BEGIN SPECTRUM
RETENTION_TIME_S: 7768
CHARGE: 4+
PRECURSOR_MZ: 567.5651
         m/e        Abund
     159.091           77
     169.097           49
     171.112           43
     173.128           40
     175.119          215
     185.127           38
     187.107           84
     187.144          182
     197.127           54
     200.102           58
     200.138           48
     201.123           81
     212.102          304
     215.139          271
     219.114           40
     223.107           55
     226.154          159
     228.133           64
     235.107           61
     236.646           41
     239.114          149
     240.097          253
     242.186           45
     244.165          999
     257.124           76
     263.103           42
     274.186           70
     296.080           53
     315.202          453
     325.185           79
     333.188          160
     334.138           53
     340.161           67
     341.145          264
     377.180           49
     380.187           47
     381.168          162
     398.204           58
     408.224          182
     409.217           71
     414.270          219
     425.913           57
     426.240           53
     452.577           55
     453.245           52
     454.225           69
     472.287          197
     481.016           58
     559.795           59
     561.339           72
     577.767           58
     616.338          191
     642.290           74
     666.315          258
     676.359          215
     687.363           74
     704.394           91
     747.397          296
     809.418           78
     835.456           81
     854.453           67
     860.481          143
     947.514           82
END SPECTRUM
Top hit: QQTIKPDGKPNLSLADFVAPK
P(correct): 0.90
PTMs: none; Share of listed intensity explained: 64%; Backbone bonds with an ion: 9 of 20; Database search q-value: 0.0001; Protein: Methionine synthase (metH, Q9I2Q2); Position in protein: 1038-1058; Taxon: Pseudomonas aeruginosa
Annotation:
AP internal	169.10
VA internal	171.11
LS-CO internal	173.13
LA internal	185.13
TI-CO internal	187.14
TI-H2O internal	197.13
NL-CO internal	200.14
LS internal	201.12
PN internal	212.10
TI internal	215.14
y2-H2O	226.15
NL internal	228.13
DF-CO internal	235.11
b2-H2O	239.11
b2-NH3	240.10
IK internal	242.19
y2	244.17
b2	257.12
DF internal	263.10
y3	315.20
PNL internal	325.19
ADF internal	334.14
b3-H2O	340.16
b3-NH3	341.15
KPDG internal	398.20
y4	414.27
b4-H2O	453.25
b4-NH3	454.23
y5	561.34
y6	676.36
y7	747.40
y8	860.48
y9	947.51

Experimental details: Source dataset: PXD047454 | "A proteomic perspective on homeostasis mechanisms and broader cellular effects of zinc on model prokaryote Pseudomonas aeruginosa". Organism: Pseudomonas aeruginosa PAO1. Experimental condition: material: cells; medium: M9 minimal medium; time: 16 h (mid-log phase). Cleaved with trypsin. Data were collected on Q Exactive.